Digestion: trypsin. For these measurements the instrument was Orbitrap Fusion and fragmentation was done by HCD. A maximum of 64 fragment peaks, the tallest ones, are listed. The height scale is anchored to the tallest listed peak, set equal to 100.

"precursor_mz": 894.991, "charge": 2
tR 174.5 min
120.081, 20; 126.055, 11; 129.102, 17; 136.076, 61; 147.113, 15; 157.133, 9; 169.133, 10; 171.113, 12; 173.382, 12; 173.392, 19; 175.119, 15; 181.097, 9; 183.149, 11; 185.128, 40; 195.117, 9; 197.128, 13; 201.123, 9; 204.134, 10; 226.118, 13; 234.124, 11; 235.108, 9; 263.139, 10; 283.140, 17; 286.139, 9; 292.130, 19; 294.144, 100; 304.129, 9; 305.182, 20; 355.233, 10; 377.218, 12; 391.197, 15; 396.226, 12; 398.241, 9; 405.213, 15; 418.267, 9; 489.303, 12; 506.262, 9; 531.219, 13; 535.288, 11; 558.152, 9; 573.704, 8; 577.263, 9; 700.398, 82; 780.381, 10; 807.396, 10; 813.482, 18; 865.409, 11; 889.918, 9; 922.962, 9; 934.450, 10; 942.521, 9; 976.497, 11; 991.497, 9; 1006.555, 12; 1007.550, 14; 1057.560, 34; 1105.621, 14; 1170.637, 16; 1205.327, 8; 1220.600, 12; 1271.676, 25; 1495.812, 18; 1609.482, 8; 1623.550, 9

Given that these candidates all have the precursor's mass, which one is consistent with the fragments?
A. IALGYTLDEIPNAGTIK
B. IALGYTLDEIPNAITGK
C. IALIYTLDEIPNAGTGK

IALGYTLDEIPNAITGK, choice B. How many b and y ions match? 12 for A, 14 for B and 4 for C.

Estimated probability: 99%
What each peak is: 147.113 is y1, 204.134 is y2, 305.182 is y3, 418.267 is y4, 489.303 is y5, 700.398 is y7, 813.482 is y8, 942.521 is y9, 1057.560 is y10, 1170.637 is y11, 1271.676 is y12, 185.128 is b2, 355.233 is b4, 976.497 is b9, 129.102 is y1-18, 398.241 is y8-18^2, 157.133 is a2, 283.140 is int(PNA), 396.226 is int(IPNA), 405.213 is int(ALGY), 136.076 is imm Y